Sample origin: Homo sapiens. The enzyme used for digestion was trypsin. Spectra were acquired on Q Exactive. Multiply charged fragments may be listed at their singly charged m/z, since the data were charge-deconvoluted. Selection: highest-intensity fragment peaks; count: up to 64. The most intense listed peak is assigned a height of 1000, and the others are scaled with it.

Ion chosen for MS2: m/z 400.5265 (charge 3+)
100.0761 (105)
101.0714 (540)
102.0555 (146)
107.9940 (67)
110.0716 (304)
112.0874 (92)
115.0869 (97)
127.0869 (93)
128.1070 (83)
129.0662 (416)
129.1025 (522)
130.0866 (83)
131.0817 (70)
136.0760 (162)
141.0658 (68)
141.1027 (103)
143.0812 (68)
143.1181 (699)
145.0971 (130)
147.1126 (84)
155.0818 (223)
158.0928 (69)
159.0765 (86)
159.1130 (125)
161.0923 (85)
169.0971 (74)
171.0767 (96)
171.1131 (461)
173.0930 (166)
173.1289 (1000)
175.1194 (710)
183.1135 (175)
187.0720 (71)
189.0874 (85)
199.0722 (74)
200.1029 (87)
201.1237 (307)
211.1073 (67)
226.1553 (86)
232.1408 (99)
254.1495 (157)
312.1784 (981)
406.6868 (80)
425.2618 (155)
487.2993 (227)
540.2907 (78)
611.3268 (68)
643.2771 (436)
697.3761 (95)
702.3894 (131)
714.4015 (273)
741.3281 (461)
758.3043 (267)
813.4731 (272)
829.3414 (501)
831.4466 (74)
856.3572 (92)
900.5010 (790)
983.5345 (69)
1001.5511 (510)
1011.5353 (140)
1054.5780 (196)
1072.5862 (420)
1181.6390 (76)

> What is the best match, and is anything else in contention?
VATVADTDDHR
Conf.: confident, 99%

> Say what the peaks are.
175.1194 -> y1 | 312.1784 -> y2 | 643.2771 -> y5 | 758.3043 -> y6 | 829.3414 -> y7 | 171.1131 -> b2 | 158.0928 -> y1-NH3 | 254.1495 -> b3-H2O | 143.1181 -> a2 | 110.0716 -> H immonium | 112.0874 -> R-NH3 immonium

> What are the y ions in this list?
y1, y2, y5, y6 and y7.

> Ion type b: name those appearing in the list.
b2.